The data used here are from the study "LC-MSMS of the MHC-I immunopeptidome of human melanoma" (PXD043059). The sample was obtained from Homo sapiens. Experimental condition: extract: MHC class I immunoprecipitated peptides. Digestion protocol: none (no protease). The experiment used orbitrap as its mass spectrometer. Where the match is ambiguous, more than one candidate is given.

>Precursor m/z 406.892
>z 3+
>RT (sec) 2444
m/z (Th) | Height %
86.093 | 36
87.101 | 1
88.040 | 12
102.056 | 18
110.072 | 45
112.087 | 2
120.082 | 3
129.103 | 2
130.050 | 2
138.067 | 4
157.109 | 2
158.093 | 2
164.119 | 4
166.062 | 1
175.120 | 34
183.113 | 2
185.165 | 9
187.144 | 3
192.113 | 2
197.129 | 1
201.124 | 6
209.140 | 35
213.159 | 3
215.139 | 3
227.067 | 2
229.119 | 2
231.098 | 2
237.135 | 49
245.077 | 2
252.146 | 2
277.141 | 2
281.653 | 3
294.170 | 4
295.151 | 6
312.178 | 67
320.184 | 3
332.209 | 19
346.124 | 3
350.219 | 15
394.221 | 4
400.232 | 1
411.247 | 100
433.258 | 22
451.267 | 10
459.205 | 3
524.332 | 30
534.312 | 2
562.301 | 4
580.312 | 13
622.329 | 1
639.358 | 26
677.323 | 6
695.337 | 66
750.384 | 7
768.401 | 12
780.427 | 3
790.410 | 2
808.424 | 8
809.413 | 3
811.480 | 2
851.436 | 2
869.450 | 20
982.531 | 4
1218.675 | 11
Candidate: HVLTEDIVHR
Chance of being right: 99%
Could also be: n/a
Mods: none | Elemental formula: C53H87N17O16 | Monoisotopic mass: 1217.6517 Da | Explained intensity: 89% | Cleavages seen: 8 of 9 | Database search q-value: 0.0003 | Protein: PRELI domain-containing protein 1, mitochondrial (PRELID1, Q9Y255) | Observed mass: 1217.654 Da | Residues whose order the peaks leave open: H1-V2
Ion assignments: 411.25: y3; 312.18: y2; 695.34: b6; 237.14: b2; 110.07: H immonium; 209.14: a2; 175.12: y1; 524.33: y4; 639.36: y5; 433.26: b4-H2O; 869.45: y7; 332.21: b3-H2O; 102.06: E immonium; 350.22: b3; 580.31: b5; 768.40: y6; 88.04: D immonium; 451.27: b4; 185.17: internal VL-CO; 808.42: b7; 750.38: y6-H2O; 201.12: internal DI-CO; 295.15: y2-NH3; 677.32: b6-H2O; 562.30: b5-H2O; 294.17: y2-H2O; 394.22: y3-NH3; 982.53: y8; 187.14: internal LT-CO; 346.12: internal TED; 281.65: b5-H2O++; 320.18: y5++; 780.43: a7; 215.14: internal LT; 213.16: internal VL; 112.09: R-NH3 immonium; 790.41: b7-H2O; 158.09: y1-NH3; 231.10: internal TE; 157.11: y1-H2O; 245.08: internal ED; 851.44: y7-H2O; 229.12: internal DI; 227.07: internal ED-H2O; 197.13: internal LT-H2O; 622.33: y5-NH3